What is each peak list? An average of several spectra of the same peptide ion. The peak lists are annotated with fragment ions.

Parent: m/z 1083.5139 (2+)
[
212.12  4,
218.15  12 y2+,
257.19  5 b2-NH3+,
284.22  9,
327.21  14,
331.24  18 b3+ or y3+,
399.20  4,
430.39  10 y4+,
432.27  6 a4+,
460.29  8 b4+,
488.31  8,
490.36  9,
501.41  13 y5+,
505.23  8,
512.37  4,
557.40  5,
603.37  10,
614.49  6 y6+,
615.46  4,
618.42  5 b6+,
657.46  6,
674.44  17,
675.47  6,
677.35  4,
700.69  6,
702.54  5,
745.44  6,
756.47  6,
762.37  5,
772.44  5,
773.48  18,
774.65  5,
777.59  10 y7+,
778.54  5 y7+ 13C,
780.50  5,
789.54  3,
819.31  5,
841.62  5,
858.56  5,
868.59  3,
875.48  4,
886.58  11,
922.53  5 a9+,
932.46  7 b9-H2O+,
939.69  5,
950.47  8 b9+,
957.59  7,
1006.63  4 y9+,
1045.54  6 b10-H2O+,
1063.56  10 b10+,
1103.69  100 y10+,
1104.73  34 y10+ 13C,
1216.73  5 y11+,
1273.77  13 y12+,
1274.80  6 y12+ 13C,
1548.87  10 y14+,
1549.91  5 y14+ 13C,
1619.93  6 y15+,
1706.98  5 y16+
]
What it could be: {"IC(cam)GESAC(cam)DGIPNDYLAVLAK": "99%"}
Share of listed intensity explained: 59%
Cleavages seen: 12 of 19

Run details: The biological source of the sample is Zea mays. Acquired with HCD fragmentation. Fragment masses are of low resolution, good to about 0.5 m/z.